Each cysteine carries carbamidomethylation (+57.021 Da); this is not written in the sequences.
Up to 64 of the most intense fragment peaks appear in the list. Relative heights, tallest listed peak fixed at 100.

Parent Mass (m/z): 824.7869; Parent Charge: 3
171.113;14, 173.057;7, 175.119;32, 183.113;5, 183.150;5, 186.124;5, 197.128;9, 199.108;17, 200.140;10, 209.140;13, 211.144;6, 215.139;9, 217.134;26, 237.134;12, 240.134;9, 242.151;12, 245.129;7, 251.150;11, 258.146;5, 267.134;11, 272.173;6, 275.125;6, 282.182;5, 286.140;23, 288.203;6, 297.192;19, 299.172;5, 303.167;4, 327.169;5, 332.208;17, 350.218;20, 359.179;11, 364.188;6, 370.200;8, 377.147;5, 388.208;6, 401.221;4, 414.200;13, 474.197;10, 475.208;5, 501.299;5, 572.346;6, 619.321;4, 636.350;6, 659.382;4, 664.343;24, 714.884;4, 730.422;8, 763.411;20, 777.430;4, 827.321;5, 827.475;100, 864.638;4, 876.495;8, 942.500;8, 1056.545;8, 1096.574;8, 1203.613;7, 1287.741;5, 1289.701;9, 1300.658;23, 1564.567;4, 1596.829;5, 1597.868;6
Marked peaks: y(1) +R at 175.12; y(2) +I at 288.20; y(5) +ANV at 572.35; y(6) +S at 659.38; y(7) +A at 730.42; y(8) +P at 827.48; y(9) +D at 942.50; y(10) +N at 1056.55; y(11) +F at 1203.61; y(12) +P at 1300.66; y(13)++ +K at 714.88; b(2) +DG at 173.06; b(3) +L at 286.14; b(4) +Q at 414.20; b(6) +IH at 664.34; b(7) +V at 763.41; b(8) +L at 876.50; a(3) at 258.15; a(6) at 636.35; internal GL at 171.11; internal LP-CO at 183.15; internal AK at 200.14; internal HV-CO at 209.14; internal LP at 211.14; internal PF-CO at 217.13; internal HV at 237.13; internal LQ at 242.15; internal PF at 245.13; internal IH at 251.15; internal LPA at 282.18; internal PAK at 297.19; internal GLQ at 299.17; internal PASA at 327.17; internal IHV at 350.22; internal FND at 377.15; internal PFND at 474.20
ID: DGLQIHVLPAKPFNDPASANVIR
How sure: 0.99
Monoisotopic mass: 2471.3285 Da | Mass error: +4.2 ppm | Explained intensity: 72% | Cleavages seen: 17 of 22 | Protein's organism: Chlamydomonas reinhardtii | Measured neutral mass: 2471.339 Da

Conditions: This sample is of Chlamydomonas reinhardtii origin. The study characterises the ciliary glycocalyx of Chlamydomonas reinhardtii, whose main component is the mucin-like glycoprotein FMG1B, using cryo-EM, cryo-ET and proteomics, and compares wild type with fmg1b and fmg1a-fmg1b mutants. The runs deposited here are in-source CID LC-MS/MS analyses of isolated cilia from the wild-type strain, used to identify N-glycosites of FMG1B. The sample: strain: M32; genotype: wild type; material: isolated cilia. Protease used: trypsin. Precursors were fragmented using HCD; instrument: Q Exactive HF.